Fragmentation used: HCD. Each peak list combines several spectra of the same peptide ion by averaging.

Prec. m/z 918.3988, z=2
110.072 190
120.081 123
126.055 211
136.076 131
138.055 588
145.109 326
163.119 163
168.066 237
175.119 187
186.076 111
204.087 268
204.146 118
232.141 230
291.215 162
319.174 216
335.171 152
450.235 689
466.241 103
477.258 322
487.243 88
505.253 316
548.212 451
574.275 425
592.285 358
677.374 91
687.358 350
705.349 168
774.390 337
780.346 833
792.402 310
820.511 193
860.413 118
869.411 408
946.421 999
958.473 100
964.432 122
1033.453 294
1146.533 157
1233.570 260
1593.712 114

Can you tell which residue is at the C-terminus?
Arginine, symbol R.

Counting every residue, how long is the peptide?
A total of 15 residues.

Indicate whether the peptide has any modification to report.
Yes. To be listed: an iTRAQ 4-plex tag on the N-terminus, phosphorylation on S8 and carbamidomethylation on C11.

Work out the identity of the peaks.
F immonium = 120.081, whole tag = 145.109, y1+ = 175.119, a1+ = 204.146, b1+ = 232.141, b2+ = 319.174, y4+ = 466.241, a3+ = 477.258, b3-H2O+ = 487.243, b3+ = 505.253, b4-H2O+ = 574.275, b4+ = 592.285, b5-H2O+ = 687.358, b6-H2O+ = 774.390, y7+ = 780.346, b6+ = 792.402, prec-H3PO4++ = 869.411, y9-H3PO4+ = 946.421, b8-H3PO4+ = 958.473, y10-H3PO4+ = 1033.453, y11-H3PO4+ = 1146.533, y12-H3PO4+ = 1233.570

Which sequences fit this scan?
(itraq4)-SSWSLSPS(ph)PGC(cam)SGFR
Est. probability: 95%

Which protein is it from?
Serine/threonine-protein kinase 11-interacting protein (Stk11ip, Q3TAA7), residues 756 to 770.

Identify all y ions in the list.
y1, y4 and y7.

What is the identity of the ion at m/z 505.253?
The peak at m/z 505.253 is the ion b3+, which here means the first 3 residues (SSW), charge 1+.

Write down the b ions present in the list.
b1, b2, b3, b4 and b6.